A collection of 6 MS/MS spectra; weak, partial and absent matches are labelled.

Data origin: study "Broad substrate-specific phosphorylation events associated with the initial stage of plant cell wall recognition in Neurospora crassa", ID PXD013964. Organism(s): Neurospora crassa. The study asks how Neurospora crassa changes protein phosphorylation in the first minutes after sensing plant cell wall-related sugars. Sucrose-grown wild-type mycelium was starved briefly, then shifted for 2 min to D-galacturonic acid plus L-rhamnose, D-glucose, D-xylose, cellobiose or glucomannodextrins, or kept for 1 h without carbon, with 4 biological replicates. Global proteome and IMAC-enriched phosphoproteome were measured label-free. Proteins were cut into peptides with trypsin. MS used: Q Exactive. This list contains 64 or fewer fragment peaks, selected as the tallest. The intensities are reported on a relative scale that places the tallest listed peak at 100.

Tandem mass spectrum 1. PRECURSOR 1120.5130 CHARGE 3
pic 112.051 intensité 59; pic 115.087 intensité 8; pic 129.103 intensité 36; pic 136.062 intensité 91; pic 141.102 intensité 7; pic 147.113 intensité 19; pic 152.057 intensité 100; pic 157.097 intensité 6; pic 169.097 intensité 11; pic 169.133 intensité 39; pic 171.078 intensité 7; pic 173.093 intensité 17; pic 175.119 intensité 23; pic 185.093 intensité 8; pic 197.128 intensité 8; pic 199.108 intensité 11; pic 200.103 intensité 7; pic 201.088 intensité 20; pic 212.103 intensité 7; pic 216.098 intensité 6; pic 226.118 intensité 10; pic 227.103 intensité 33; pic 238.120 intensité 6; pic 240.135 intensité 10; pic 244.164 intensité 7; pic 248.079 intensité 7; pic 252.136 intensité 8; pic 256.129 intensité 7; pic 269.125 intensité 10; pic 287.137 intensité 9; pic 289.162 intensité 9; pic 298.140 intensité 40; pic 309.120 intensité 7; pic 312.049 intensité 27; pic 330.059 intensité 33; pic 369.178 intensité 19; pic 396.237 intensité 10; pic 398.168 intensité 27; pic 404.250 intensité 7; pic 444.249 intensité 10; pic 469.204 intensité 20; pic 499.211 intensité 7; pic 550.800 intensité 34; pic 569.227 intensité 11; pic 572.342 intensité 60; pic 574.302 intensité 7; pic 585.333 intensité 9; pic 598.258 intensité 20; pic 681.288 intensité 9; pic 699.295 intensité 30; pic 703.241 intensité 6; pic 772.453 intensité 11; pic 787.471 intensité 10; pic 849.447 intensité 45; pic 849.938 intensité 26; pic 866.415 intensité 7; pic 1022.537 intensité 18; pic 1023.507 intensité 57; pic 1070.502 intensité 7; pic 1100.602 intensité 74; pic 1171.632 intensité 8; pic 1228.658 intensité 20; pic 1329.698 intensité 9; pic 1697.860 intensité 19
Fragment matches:
147.113,y1
404.250,y4
572.342,y6
787.471,y8
1100.602,y11
550.800,y11++
1171.632,y12
1228.658,y13
1329.698,y14
1697.860,y18
849.447,y18++
201.088,b2
129.103,y1-H2O
398.168,b4-H3PO4
469.204,b5-H3PO4
598.258,b6-H3PO4
699.295,b7-H3PO4
173.093,a2
226.118,int GAP
238.120,int APS-H2O
256.129,int APS
298.140,int PEA
369.178,int PEAA
Best candidate: AES(ph)QAETPNNQDTPVPEAATGAPSESKPATGVK
Reliability: 55%
Alternatives: AESQAETPNNQDT(ph)PVPEAATGAPSESKPATGVK (confidence 25%); AESQAET(ph)PNNQDTPVPEAATGAPSESKPATGVK (confidence 10%)
Too few site-determining ions to place the modification firmly.
From protein: DNA primase (NCU02232, Q7S4G2); Taxon: Neurospora crassa

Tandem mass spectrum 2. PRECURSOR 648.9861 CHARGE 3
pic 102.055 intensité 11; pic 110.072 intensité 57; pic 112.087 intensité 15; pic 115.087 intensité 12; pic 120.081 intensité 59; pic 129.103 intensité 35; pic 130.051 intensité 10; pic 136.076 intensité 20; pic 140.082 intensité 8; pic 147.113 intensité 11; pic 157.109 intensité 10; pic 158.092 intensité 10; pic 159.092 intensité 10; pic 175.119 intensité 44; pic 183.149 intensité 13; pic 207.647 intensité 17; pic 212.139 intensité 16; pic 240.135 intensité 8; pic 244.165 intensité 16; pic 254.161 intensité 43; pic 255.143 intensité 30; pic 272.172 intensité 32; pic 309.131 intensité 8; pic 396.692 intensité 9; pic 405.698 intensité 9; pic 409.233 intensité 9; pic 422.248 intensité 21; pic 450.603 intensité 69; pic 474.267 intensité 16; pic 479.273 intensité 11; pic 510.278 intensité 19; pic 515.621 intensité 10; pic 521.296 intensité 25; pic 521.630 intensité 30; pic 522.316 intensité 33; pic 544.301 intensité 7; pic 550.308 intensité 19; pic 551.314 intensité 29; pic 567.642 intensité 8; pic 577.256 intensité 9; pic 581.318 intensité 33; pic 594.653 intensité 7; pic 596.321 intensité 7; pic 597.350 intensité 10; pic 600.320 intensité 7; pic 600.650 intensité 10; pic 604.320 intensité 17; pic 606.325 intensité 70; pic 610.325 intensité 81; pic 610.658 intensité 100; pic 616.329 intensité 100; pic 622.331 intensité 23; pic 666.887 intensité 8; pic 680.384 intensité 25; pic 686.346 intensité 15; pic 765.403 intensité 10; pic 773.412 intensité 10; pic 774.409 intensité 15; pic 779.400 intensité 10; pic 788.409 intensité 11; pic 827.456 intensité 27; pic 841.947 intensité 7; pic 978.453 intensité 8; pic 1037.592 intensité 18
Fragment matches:
175.119,y1
272.172,y2
409.233,y3
510.278,y4
581.318,y5
680.384,y6
827.456,y7
1037.592,y9
597.350,y10++
521.296,y13+++
130.051,b1
157.109,y1-H2O
158.092,y1-NH3
254.161,y2-H2O
255.143,y2-NH3
666.887,y11-NH3++
405.698,b7-H3PO4++
788.409,b14-H3PO4++
102.055,a1
616.329,parent-H3PO4+++
110.072,Imm-H
112.087,Imm-R-NH3
120.081,Imm-F
521.630,y13+++ isotope
Best candidate: (ac)-SSS(ph)PDRRPIFVATHPR
Reliability: 65%
Alternatives: (ac)-SS(ph)SPDRRPIFVATHPR (confidence 25%); (ac)-S(ph)SSPDRRPIFVATHPR (confidence 5%)
Too few site-determining ions to place the modification firmly.
From protein: P-loop containing nucleoside triphosphate hydrolase protein (NCU00102, Q7RYM6); Taxon: Neurospora crassa

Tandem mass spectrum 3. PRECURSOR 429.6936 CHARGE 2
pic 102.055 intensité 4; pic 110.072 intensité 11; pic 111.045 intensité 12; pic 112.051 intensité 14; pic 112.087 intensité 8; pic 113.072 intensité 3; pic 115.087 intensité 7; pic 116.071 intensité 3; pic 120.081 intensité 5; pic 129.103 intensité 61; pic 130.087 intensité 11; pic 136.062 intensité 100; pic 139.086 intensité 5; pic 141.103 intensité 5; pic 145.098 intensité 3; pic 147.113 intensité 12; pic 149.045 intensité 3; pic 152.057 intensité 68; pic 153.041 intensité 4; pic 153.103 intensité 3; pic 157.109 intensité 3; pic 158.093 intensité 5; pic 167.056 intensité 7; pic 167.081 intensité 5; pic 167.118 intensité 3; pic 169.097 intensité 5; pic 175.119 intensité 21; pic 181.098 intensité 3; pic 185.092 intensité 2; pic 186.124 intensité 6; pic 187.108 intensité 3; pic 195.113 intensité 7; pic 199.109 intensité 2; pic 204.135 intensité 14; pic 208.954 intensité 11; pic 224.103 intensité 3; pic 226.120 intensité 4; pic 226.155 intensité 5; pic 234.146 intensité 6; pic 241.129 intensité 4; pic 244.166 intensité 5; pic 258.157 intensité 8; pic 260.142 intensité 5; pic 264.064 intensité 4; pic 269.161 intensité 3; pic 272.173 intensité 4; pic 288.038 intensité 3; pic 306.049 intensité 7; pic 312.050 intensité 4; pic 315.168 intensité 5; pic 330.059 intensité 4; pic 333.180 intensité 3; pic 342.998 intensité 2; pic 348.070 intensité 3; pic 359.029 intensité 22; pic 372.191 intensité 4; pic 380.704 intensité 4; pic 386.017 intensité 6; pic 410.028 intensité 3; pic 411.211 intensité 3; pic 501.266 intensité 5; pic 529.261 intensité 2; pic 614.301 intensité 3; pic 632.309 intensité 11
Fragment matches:
147.113,y1
204.135,y2
333.180,y3
260.142,b2
129.103,y1-H2O
130.087,y1-NH3
186.124,y2-H2O
187.108,y2-NH3
315.168,y3-H2O
501.266,y5-H3PO4
632.309,y6-H3PO4
614.301,b6-H3PO4
380.704,parent-H3PO4++
102.055,Imm-E
Best candidate: KMS(ph)VEGK
Reliability: 90%
Calculated monoisotopic mass: 857.3718 Da; Explained intensity: 26%; Bonds covered: 4 of 6; From protein: Uncharacterized protein (NCU06566, Q7S9H2); Taxon: Neurospora crassa

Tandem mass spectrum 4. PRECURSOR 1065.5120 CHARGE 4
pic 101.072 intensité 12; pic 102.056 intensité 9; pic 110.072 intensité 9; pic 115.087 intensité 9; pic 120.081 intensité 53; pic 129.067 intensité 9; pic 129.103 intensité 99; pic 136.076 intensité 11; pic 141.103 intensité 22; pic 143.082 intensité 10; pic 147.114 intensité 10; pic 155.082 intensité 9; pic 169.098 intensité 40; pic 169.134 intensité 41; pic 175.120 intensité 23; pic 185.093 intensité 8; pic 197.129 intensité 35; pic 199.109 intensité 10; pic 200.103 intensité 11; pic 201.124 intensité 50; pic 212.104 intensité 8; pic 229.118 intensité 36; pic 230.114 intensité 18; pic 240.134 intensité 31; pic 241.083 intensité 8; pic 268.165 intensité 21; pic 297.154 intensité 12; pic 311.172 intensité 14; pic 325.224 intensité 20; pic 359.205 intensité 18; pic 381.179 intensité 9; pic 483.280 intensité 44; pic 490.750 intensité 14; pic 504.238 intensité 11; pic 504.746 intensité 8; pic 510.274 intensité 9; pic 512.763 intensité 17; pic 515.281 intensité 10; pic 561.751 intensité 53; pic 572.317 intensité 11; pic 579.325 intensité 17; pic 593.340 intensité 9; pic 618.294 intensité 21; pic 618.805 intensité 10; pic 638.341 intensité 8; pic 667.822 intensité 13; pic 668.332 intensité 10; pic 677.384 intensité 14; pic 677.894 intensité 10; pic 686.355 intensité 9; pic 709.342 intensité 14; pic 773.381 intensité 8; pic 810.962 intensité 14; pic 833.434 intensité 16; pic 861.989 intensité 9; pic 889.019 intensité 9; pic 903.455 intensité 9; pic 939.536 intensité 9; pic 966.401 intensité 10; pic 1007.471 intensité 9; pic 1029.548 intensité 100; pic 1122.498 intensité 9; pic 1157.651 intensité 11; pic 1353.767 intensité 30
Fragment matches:
175.120,y1
359.205,y3
572.317,y5
686.355,y6
833.434,y7
1029.548,y9
515.281,y9++
1157.651,y10
579.325,y10++
1353.767,y12
677.384,y12++
810.962,y15++
1007.471,b8
504.238,b8++
1122.498,b9
561.751,b9++
618.294,b10++
667.822,b11++
903.455,b15++
483.280,b4-H3PO4
381.179,b6-H2O++
512.763,b9-H3PO4++
709.342,b12-H2O++
773.381,b13-H2O++
141.103,int AP-CO
169.098,int AP
169.134,int PV-CO
185.093,int PS
197.129,int PV
199.109,int PT
201.124,int VT
212.104,int TQ-H2O
229.118,int ID
230.114,int TQ
268.165,int PVA
311.172,int NVP
325.224,int PVK
101.072,Imm-Q
102.056,Imm-E
120.081,Imm-F
Best candidate: RRTS(ph)PTIDDIVTQLEDEEEDDTPVAPVKPVFNNVPSR
Reliability: 75%
Alternatives: RRT(ph)SPTIDDIVTQLEDEEEDDTPVAPVKPVFNNVPSR (confidence 10%)
Too few site-determining ions to place the modification firmly.
From protein: ATP-dependent RNA helicase dbp-8 (dbp-8, Q7RYZ7); Taxon: Neurospora crassa

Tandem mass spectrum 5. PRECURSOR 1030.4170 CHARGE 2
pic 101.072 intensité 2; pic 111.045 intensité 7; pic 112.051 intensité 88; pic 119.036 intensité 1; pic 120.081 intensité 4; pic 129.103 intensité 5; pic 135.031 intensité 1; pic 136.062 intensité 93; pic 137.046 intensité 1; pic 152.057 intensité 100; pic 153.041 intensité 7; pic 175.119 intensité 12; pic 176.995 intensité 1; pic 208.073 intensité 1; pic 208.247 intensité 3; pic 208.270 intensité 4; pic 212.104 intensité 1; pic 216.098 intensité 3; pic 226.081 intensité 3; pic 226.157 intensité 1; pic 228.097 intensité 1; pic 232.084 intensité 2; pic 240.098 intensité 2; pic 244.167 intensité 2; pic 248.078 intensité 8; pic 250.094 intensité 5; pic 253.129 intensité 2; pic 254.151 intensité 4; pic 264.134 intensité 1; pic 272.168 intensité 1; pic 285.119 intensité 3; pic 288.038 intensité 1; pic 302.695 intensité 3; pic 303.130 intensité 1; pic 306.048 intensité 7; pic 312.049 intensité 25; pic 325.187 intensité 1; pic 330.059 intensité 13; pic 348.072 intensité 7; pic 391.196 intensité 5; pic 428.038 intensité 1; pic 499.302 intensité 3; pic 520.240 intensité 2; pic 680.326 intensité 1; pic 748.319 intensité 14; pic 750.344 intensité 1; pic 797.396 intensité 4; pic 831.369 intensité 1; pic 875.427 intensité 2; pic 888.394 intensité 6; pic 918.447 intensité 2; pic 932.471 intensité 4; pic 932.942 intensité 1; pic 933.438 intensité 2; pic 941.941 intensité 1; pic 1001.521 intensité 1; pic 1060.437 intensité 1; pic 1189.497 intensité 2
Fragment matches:
175.119,y1
391.196,y3
520.240,y4
748.319,y6
831.369,y7-H3PO4
888.394,y8-H3PO4
1060.437,y10-H3PO4
1189.497,y11-H3PO4
254.151,b3-H2O
325.187,b4-H2O
244.167,a3
101.072,Imm-Q
Best candidate: LGTASSQQEGDGT(ph)PMETDR
Reliability: 90%
Calculated monoisotopic mass: 2058.8201 Da; Explained intensity: 11%; Bonds covered: 4 of 18; From protein: RNA polymerase II holoenzyme cyclin-like subunit (NCU11252, A7UW89); Taxon: Neurospora crassa

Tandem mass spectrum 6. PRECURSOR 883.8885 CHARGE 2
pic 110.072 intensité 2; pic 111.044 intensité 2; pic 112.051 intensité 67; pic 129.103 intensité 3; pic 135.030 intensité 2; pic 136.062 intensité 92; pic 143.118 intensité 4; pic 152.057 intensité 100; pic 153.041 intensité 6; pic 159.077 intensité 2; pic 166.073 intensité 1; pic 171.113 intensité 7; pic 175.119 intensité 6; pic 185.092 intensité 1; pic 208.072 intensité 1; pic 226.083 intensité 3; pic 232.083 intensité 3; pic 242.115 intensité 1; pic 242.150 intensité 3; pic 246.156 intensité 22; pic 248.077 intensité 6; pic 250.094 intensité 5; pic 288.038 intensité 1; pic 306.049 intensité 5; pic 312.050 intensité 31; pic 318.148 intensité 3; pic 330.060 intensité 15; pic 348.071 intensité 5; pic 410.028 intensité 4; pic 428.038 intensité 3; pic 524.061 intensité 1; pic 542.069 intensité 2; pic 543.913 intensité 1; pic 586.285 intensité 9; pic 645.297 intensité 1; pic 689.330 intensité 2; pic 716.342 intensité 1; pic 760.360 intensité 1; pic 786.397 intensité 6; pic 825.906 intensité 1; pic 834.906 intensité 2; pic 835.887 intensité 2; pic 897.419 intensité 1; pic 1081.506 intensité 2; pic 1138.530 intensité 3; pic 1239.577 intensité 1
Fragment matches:
175.119,y1
246.156,y2
171.113,b2
242.150,b3
689.330,y7-H3PO4
760.360,y8-H3PO4
897.419,y9-H3PO4
1081.506,y11-H3PO4
1138.530,y12-H3PO4
1239.577,y13-H3PO4
143.118,a2
834.906,parent-H3PO4++
110.072,Imm-H
Best candidate: AVASTTGPSHAAS(ph)TSDAR
Reliability: 80%
Alternatives: AVASTTGPSHAAST(ph)SDAR (confidence 10%)
Too few site-determining ions to place the modification firmly.
From protein: General negative regulator of transcription subunit 1 (NCU04766, Q7S687); Taxon: Neurospora crassa